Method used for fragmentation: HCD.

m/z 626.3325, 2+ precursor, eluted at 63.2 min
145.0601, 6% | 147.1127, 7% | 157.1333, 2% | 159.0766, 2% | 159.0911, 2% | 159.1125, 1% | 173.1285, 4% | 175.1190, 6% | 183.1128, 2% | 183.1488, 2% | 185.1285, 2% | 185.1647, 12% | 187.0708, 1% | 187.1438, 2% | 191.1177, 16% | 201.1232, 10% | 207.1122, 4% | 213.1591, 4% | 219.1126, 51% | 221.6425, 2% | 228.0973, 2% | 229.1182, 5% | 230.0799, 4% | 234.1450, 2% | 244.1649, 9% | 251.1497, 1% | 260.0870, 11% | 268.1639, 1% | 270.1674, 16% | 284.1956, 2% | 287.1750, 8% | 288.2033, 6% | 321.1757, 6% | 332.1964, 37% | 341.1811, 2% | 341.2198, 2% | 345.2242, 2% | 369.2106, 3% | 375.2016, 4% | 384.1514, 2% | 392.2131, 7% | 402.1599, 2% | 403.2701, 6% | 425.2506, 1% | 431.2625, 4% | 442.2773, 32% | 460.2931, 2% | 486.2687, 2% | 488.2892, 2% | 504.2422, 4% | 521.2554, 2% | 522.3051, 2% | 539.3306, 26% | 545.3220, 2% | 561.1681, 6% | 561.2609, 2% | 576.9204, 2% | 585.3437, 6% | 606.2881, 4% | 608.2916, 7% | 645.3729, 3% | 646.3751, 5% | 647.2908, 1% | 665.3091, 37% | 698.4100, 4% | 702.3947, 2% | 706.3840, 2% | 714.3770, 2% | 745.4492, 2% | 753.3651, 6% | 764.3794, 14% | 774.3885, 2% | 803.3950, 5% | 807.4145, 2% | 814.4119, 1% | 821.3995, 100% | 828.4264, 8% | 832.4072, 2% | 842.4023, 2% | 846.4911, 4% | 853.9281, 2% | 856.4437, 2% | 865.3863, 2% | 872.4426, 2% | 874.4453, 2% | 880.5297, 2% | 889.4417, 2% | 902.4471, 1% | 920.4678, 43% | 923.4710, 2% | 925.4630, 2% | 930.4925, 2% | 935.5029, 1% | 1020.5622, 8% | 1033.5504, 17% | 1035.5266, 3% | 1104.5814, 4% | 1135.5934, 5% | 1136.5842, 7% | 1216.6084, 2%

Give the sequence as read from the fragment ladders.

Since the precursor at m/z 626.3325 has charge 2+, its neutral mass is 1250.650 Da.

y series, C-terminal residue first, counted from water plus a proton (19.018):
y1 147.1127: +128.0949 = K
y2 234.1450: +87.0323 = S
y3 321.1757: +87.0307 = S
y4 392.2131: +71.0374 = A
y5 521.2554: +129.0423 = E
y6 608.2916: +87.0362 = S
y7 665.3091: +57.0175 = G
y8 764.3794: +99.0703 = V
y9 821.3995: +57.0201 = G
y10 920.4678: +99.0683 = V
y11 1033.5504: +113.0826 = L/I
y12 1104.5814: +71.0310 = A
Final y -> MH+: 147.08 = F

b ions: N-terminus first, starting mass one proton (1.007):
b2 219.1126: +218.1053 = possibly A + F
b3 332.1964: +113.0838 = L/I
b4 431.2625: +99.0661 = V
b5 488.2892: +57.0267 = G

The peptide that matches is FALVGVGSEASSK, with a calculated mass of 1250.651 Da. Note that the steps do not separate L from I.

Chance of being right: 0.99
Annotation: 147.1127 (y1), 234.1450 (y2), 321.1757 (y3), 392.2131 (y4), 521.2554 (y5), 608.2916 (y6), 665.3091 (y7), 764.3794 (y8), 821.3995 (y9), 920.4678 (y10), 1033.5504 (y11), 1104.5814 (y12), 219.1126 (b2), 332.1964 (b3), 431.2625 (b4), 488.2892 (b5), 803.3950 (y9-H2O), 191.1177 (a2), 403.2701 (a4), 460.2931 (a5), 145.0601 (int GS), 157.1333 (int AL-CO), 159.0766 (int AS), 185.1285 (int AL), 185.1647 (int LV-CO), 213.1591 (int LV), 284.1956 (int ALV), 341.2198 (int ALVG)